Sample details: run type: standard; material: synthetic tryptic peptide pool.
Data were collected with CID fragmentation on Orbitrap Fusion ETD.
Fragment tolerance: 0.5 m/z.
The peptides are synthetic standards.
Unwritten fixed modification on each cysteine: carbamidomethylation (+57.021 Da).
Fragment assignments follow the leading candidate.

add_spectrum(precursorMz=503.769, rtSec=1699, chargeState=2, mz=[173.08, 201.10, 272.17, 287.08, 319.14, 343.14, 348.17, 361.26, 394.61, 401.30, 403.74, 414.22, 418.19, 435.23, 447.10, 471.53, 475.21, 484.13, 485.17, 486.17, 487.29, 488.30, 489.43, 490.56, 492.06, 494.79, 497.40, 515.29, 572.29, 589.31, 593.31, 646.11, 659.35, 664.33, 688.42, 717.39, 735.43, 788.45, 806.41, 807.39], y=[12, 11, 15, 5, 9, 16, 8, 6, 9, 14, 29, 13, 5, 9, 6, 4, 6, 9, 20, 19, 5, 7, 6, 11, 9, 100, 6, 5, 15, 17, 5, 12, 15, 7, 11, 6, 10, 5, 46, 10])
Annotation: y2 +PR = 272.17, y3 +A = 343.14, y4 +A = 414.22, y5 +T = 515.29, y6 +G = 572.29, y7 +S = 659.35, y8 +F = 806.41, y8(2+) = 403.74, b2 +SI = 201.10, b3 +F = 348.17, b4 +S = 435.23, b6 +GT = 593.31, b7 +A = 664.33, b8 +A = 735.43, y5-H2O = 497.40, y8-H2O = 788.45, b4-NH3 = 418.19, b5-NH3 = 475.21, b8-H2O = 717.39, a2 = 173.08, precursor-H2O(2+) = 494.79, y8 M+1 = 807.39
Assignment: SIFSGTAAPR (confident)
Mods: none; Formula: C44H71N13O14; Monoisotopic mass: 1005.5243 Da; Bond coverage: 7 of 9; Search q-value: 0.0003; Measured neutral mass: 1005.523 Da; Peptide ends: one end was not made by the enzyme; Order taken from the database: S1-I2, P9-R10